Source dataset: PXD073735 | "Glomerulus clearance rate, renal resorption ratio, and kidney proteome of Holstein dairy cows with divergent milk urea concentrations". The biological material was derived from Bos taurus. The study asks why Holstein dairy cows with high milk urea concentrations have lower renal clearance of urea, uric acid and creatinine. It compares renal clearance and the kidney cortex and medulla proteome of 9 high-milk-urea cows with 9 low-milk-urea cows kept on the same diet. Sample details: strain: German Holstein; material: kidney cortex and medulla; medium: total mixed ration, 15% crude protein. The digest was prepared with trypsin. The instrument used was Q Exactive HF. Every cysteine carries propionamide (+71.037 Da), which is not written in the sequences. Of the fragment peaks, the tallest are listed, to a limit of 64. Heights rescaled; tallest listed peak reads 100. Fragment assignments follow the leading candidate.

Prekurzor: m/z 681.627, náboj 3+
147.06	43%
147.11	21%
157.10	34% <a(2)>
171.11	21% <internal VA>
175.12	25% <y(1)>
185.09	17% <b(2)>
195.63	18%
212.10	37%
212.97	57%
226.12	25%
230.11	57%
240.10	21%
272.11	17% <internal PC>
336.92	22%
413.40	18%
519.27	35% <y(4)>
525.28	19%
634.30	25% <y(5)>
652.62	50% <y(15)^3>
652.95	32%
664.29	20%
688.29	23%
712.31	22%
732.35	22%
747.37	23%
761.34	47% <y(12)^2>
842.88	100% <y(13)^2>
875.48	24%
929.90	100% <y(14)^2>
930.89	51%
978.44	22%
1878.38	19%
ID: SPCYVDRDCDLDVACR
Certainty: very high
Calculated mass: 2041.8656 Da | Cleavages seen: 7 of 15 | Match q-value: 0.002 | Protein match: Aldehyde dehydrogenase family 3 member A2 (ALDH3A2, A0A3Q1LJ52) | Location: 257-272 | Organism: Bos taurus | Measured neutral mass: 2041.859 Da